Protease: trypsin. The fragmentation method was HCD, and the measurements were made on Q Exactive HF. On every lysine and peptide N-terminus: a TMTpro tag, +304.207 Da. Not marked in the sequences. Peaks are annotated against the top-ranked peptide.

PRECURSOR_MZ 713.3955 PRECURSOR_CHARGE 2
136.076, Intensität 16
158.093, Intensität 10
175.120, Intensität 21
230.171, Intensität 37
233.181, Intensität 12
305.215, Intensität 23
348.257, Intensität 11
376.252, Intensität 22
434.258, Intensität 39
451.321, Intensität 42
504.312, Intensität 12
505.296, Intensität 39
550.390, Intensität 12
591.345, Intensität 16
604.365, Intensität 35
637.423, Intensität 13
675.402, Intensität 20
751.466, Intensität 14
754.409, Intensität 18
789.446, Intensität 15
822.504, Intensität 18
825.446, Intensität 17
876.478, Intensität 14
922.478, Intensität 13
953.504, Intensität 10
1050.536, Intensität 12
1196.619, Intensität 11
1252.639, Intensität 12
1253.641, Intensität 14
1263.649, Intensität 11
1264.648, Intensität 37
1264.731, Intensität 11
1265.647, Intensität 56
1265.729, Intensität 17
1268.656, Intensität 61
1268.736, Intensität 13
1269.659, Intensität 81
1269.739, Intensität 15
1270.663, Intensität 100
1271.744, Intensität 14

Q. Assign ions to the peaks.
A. y1+ = 175.120, y8+ = 922.478, y9+ = 1050.536, b1+ = 376.252, b2+ = 504.312, b3+ = 591.345, b4+ = 754.409, b5+ = 825.446, b6+ = 953.504, y1-NH3+ = 158.093, a1+ = 348.257, immonium Y = 136.076, cleaved tag = 305.215

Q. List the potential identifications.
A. AQSYAQQLGR
ID confidence: 99%
Also possible: none in contention

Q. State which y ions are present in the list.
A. y1, y8 and y9.